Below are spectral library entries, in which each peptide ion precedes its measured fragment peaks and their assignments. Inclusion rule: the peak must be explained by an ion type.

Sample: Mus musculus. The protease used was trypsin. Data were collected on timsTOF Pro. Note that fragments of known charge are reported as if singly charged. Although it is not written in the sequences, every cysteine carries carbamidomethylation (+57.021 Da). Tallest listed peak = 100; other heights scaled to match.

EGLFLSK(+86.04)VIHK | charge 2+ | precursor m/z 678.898
282.145  1 b3-H2O+
300.153  1 b3+
397.254  1 y3+
419.233  1 a4+
429.211  1 b4-H2O+
447.225  2 b4+
496.325  2 y4+
542.300  2 b5-H2O+
560.304  2 b5+
710.459  3 y5+
797.489  15 y6+
910.573  11 y7+
960.543  1 b8+
1057.644  7 y8+
1356.791  100 precursor+
Conf.: 0.90